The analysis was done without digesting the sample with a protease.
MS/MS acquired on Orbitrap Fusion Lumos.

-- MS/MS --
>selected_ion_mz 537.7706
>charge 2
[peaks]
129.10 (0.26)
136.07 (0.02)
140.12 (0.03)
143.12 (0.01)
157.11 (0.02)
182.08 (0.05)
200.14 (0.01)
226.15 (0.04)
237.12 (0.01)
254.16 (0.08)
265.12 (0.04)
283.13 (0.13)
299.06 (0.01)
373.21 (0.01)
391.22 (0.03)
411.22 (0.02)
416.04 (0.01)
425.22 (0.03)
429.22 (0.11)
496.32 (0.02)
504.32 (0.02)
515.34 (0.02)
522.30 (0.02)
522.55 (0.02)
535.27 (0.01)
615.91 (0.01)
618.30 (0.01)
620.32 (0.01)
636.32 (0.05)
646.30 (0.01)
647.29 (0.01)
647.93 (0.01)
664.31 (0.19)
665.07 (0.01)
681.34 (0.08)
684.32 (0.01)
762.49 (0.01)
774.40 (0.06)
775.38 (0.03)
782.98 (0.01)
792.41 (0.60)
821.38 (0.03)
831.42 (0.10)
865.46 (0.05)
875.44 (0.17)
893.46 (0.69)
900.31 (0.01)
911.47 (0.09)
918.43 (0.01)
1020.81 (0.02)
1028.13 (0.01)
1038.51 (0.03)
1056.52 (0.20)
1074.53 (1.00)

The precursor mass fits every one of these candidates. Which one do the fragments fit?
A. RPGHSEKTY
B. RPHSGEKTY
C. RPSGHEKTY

B (RPHSGEKTY). Count of matched b and y ions: 10 for A, 12 for B and 10 for C.

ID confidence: very high
Peak annotations:
y1	182.08
y2	283.13
y3	411.22
y6	684.32
y7	821.38
y8	918.43
b2	254.16
b3	391.22
b5	535.27
b6	664.31
b7	792.41
b8	893.46
y2-H2O	265.12
b3-H2O	373.21
b6-H2O	646.30
b6-NH3	647.29
b7-H2O	774.40
b7-NH3	775.38
b8-H2O	875.44
a6	636.32
a8	865.46
precursor	1074.53
Imm-Y	136.07